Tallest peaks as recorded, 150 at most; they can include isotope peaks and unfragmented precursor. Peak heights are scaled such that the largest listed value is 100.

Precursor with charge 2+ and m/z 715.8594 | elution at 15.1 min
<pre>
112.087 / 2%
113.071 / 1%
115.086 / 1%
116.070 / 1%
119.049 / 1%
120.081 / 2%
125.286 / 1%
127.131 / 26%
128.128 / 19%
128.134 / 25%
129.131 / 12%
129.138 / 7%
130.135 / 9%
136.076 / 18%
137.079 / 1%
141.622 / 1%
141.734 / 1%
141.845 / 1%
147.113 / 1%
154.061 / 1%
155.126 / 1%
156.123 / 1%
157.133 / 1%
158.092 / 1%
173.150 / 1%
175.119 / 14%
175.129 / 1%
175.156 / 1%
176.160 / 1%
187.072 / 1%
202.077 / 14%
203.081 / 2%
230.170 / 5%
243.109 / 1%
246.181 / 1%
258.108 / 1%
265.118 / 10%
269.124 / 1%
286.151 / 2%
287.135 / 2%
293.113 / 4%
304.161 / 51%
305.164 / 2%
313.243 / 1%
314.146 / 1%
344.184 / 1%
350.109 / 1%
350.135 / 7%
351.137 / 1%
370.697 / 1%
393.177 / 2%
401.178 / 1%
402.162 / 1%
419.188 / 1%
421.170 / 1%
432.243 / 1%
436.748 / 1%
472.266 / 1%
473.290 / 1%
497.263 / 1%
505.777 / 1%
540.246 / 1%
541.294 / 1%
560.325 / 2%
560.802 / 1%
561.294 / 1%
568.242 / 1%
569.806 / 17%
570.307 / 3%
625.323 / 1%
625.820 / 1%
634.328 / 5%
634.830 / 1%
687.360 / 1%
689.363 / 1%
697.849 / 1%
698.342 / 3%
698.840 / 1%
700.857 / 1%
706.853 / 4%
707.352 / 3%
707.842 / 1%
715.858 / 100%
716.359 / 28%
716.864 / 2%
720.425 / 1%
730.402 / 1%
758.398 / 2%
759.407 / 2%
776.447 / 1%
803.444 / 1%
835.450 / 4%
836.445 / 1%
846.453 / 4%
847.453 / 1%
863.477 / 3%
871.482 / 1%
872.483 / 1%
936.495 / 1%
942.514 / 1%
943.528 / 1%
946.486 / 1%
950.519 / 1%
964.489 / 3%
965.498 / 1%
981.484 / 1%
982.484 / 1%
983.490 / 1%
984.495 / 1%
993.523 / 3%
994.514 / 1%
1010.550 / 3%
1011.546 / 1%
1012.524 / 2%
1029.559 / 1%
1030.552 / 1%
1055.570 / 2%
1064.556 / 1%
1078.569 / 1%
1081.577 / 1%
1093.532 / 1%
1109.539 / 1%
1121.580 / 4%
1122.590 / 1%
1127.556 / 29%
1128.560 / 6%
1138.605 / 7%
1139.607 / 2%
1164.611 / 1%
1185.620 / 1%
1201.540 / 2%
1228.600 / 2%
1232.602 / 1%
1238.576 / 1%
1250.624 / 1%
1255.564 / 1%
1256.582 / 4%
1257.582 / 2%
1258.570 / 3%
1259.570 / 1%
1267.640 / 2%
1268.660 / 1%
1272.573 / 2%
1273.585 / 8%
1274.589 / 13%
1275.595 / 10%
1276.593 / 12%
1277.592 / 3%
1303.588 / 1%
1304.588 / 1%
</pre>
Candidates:
* YEGAFSK(+229.16)DER, confident
PTMs: a TMT 6/10/11-plex tag on K7
Elemental formula: C60[13C]4H96N15[15N]O21
Monoisotopic mass: 1429.7040 Da
Mass error: +0.1 ppm
Share of listed intensity explained: 78%
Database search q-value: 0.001
Observed mass: 1429.704 Da
Residues the ladder does not order: none
Matched peaks: 112.087 is imm R-NH3, 120.081 is imm F, 127.131 is reporter ion, 128.128 is reporter ion, 128.134 is reporter ion, 129.131 is reporter ion, 129.138 is reporter ion, 130.135 is reporter ion, 136.076 is imm Y, 137.079 is imm Y iso1, 158.092 is y1-NH3, 175.119 is y1, 187.072 is internal EG, 230.170 is whole tag, 258.108 is internal EGA, 265.118 is a2, 286.151 is y2-H2O, 287.135 is y2-NH3, 293.113 is b2, 304.161 is y2, 305.164 is y2 iso1, 350.135 is b3, 351.137 is b3 iso1, 393.177 is a4, 401.178 is y3-H2O, 402.162 is y3-NH3, 419.188 is y3, 421.170 is b4, 432.243 is y5^2, 473.290 is internal K(+229.16)D, 497.263 is y6-NH3^2, 505.777 is y6^2, 540.246 is a5, 541.294 is y7^2, 560.325 is internal SK(+229.16)D, 560.802 is y8-H2O^2, 561.294 is y8-NH3^2, 568.242 is b5, 569.806 is y8^2, 570.307 is y8^2 iso1, 625.323 is y9-H2O^2, 625.820 is y9-H2O^2 iso1, 634.328 is y9^2, 634.830 is y9^2 iso1, 689.363 is internal SK(+229.16)DE, 706.853 is p-H2O^2, 707.352 is p-H2O^2 iso1, 715.858 is p^2, 716.359 is p^2 iso1, 716.864 is p^2 iso2, 776.447 is y4, 846.453 is y5-NH3, 847.453 is y5-NH3 iso1, 863.477 is y5, 993.523 is y6-NH3, 994.514 is b7-H2O, 1010.550 is y6, 1011.546 is y6 iso1, 1012.524 is b7, 1064.556 is y7-NH3, 1081.577 is y7, 1109.539 is b8-H2O, 1121.580 is y8-NH3, 1122.590 is y8-NH3 iso1, 1127.556 is b8, 1128.560 is b8 iso1, 1138.605 is y8, 1139.607 is y8 iso1, 1250.624 is y9-NH3, 1267.640 is y9

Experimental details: The biological source of the sample is Chryseobacterium sp. P567. Sample conditions: strain: WX1; material: cells; time: 24 h; medium: doxycycline degradation medium. Peptides were generated by digestion with trypsin. Peptides were fragmented with HCD and the spectra were recorded on Orbitrap Exploris 480.